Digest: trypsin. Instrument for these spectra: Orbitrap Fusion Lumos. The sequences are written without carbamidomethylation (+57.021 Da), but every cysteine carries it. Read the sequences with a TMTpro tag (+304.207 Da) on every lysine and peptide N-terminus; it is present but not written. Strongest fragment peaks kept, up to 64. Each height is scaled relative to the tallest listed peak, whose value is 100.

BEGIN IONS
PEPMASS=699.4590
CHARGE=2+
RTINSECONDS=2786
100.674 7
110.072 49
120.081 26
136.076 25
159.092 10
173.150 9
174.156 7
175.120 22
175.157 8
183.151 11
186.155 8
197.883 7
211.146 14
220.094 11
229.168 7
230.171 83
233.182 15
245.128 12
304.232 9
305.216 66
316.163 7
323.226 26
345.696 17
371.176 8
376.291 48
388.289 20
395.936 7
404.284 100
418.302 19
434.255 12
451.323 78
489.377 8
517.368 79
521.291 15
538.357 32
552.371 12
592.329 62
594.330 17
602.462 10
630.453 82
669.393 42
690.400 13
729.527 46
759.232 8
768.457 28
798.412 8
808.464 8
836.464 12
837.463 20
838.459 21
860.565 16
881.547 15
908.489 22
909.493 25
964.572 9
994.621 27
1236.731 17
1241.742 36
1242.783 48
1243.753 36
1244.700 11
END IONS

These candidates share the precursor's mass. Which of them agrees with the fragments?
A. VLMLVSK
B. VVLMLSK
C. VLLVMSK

C, i.e. VLLVMSK. Matched b and y ions: 7 for A, 5 for B and 11 for C.

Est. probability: 0.98
Identified fragments: cleaved tag (305.216); a1+ (376.291); b1+ (404.284); y1+ (451.323); a2+ (489.377); b2+ (517.368); y2+ (538.357); a3+ (602.462); b3+ (630.453); y3+ (669.393); b4+ (729.527); y4+ (768.457); b5+ (860.565); y5+ (881.547); y6+ (994.621)